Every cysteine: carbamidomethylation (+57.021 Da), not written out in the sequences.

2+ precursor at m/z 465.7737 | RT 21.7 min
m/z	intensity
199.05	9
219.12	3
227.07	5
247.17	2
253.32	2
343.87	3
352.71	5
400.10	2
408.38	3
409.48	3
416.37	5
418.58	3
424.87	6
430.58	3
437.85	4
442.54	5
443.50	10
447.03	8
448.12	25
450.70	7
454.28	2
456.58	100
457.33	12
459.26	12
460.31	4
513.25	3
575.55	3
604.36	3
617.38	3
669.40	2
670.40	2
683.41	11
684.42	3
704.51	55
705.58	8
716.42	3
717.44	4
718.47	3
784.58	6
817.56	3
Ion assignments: {"409.48": "y7(2+)", "443.50": "b4", "456.58": "parent-18(2+)", "617.38": "y5", "704.51": "y6", "705.58": "y6+i", "784.58": "b7", "817.56": "y7"}
Plausible peptides:
* IISEANRK [0.55]
Neutral mass: 929.533 Da

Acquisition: Conditions of this sample: organism: Glycine max (soybean). Cleaved with trypsin. MS used: LTQ Orbitrap. MS2 resolution: low (0.5 m/z tolerance).